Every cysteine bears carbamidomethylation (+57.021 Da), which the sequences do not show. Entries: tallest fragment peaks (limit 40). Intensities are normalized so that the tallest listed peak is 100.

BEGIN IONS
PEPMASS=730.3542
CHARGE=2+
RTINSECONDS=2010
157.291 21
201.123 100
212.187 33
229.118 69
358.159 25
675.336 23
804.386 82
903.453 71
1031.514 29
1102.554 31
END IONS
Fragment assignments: 675.336 y5 | 804.386 y6 | 903.453 y7 | 1031.514 y8 | 1102.554 y9 | 229.118 b2 | 358.159 b3 | 201.123 a2
Proposed peptide: DLEAQVEEKNER
Probability: 99%
Formula: C59H98N18O25 | Monoisotopic mass: 1458.6951 Da | Bonds covered: 6 of 11 | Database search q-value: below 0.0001 | From protein: N5-carboxyaminoimidazole ribonucleotide mutase (purE, A0A4Y4B8S4) | Location: 155-166 | Residues the ladder does not order: D1-L2, E8-R12

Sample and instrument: Species sampled: Microbacterium sp. The sample: strain: Viu2A. The proteins had been digested by trypsin. These spectra were measured on Q Exactive HF.